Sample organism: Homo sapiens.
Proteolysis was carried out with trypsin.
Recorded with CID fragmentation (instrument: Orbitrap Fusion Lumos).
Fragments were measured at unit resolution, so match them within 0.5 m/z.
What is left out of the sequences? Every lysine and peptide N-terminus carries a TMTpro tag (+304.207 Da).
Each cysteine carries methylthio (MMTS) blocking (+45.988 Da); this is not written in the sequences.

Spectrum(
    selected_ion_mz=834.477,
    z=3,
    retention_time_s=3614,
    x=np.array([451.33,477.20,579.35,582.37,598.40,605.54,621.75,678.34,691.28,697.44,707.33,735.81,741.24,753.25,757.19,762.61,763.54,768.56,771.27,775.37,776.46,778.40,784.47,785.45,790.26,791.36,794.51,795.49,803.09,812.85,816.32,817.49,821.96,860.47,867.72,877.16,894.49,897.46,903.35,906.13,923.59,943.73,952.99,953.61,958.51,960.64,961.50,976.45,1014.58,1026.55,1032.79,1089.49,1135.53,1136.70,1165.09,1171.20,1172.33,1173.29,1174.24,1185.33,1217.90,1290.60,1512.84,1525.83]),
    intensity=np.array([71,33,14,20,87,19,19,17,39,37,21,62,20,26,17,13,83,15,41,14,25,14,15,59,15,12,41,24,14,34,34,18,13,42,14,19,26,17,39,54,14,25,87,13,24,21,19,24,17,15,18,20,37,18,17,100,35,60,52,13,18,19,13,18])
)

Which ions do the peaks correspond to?
y8++ (763.54), y1+ (451.33), y11++ (906.13), b4+ (691.28), y9++ (812.85), b2+ (477.20), b9++ (753.25), b7-H2O+ (958.51), b7+ (976.45), b13++ (960.64), y2+ (582.37), y8+ (1525.83), y5+ (897.46), y4+ (768.56), b5+ (790.26), b14++ (1026.55), b11++ (867.72), b10++ (803.09)

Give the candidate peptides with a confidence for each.
GDVDVSVPKVEGEMK
ID confidence: 99%

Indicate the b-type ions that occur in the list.
b2, b4, b5, b7, b9, b10, b11, b13 and b14.

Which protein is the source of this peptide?
Neuroblast differentiation-associated protein AHNAK (AHNAK, Q09666), residues 1211 to 1225.

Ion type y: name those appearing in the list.
y1, y2, y4, y5, y8, y9 and y11.

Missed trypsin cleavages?
No cut occurred after K9, so the count is 1.